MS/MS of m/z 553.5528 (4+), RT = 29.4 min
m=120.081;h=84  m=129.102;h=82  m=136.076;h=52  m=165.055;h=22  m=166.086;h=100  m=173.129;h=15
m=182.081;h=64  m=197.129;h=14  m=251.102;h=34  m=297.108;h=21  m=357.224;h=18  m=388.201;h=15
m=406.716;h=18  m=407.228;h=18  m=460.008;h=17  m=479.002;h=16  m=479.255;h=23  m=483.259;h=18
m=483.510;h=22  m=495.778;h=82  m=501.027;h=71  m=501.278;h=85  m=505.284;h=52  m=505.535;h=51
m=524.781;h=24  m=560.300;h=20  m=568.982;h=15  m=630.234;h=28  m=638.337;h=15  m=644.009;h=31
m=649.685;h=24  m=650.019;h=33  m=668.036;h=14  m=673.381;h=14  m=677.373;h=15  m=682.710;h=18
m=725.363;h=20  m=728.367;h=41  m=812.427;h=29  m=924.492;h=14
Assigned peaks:
- y1, 166.086
- b3, 357.224
- b7, 812.427
- b7^2, 406.716
- b9^2, 524.781
- b10^2, 560.300
- b15^3, 568.982
- b17^3, 649.685
- b18^3, 682.710
- imm. F, 120.081
- b17^3 isotope, 650.019
Peptide call: SRLPKDDVHAKESKINQVF (prob. 0.90)
PTMs: none; Calculated monoisotopic mass: 2210.1808 Da; Bonds covered: 7 of 18; Protein: DNA-dependent protein kinase catalytic subunit (PRKDC, P78527); Location: 1882-1900; Taxon: Homo sapiens; Observed mass: 2210.182 Da; Order not shown by the fragments: S1-L3, P4-D7, V8-H9, K11-I15, N16-Q17

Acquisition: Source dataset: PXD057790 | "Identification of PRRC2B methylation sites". Taxon: Homo sapiens. Sample details: strain: HEK 293T; extract: chymotrypsin digest. Cleavage enzyme: chymotrypsin. Fragmentation was carried out by HCD, with Q Exactive as the instrument.